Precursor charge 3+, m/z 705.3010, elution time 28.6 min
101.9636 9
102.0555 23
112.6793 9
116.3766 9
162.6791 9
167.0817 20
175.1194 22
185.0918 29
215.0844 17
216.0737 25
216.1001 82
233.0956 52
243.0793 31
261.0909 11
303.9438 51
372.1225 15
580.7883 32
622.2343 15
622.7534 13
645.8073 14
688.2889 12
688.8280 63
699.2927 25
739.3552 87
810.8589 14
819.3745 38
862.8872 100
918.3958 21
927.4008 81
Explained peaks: y1+ +R = 175.1194; y11++ = 580.7883; y13++ +SE = 688.8280; y14++ +T = 739.3552; y15++ +C(+57.02) = 819.3745; y16++ +S = 862.8872; y17++ +E = 927.4008; b2+ +EM = 261.0909; y15-NH3++ = 810.8589; y17-H2O++ = 918.3958; b2-H2O+ = 243.0793; b3-H2O+ = 372.1225; a1+ = 102.0555; a2+ = 233.0956; precursor-H2O+++ = 699.2927; SGA internal = 216.1001
Best hit: EMESC(+57.02)TSEAERDGSGANKR
Estimated probability: 90%
Modifications: carbamidomethylation on C5 | Elemental formula: C79H132N28O36S2 | Calculated mass: 2112.8800 Da | Precursor error: +0.5 ppm | Share of listed intensity explained: 75% | Backbone bonds with an ion: 7 of 18 | Protein: Proline dehydrogenase 1, mitochondrial (Prodh, Q9WU79) | Species: Mus musculus | Neutral mass: 2112.881 Da

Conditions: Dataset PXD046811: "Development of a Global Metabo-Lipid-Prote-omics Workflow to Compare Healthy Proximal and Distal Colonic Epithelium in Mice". The sample derives from Mus musculus. Sample conditions: genotype: wild type; health: healthy. The enzyme used for digestion was trypsin. The spectra come from Q Exactive HF-X, and fragmentation was by HCD.